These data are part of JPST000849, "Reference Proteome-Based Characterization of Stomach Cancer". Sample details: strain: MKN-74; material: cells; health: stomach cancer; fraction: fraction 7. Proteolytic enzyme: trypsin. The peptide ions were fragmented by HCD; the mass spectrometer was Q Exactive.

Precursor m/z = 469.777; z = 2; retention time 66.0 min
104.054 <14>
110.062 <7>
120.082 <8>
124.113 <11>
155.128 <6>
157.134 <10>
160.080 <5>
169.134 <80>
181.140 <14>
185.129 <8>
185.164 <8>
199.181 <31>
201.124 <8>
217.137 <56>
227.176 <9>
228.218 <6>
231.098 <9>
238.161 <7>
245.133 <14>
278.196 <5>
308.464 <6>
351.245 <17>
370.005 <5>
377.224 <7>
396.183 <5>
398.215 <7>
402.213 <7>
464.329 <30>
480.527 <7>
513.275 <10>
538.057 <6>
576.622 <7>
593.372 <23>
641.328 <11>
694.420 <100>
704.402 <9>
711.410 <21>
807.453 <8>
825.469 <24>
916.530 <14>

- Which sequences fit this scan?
  LMTEILGR[Label:13C(6)]
Confidence: 0.99

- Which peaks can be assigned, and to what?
  y6 = 694.420, a2 = 217.137, int IL-CO = 199.181, y4 = 464.329, y7 = 825.469, y5 = 593.372, y3 = 351.245, b2 = 245.133, imm. M = 104.054, y1 = 181.140, int IL = 227.176, int TE = 231.098, y7-H2O = 807.453, y2 = 238.161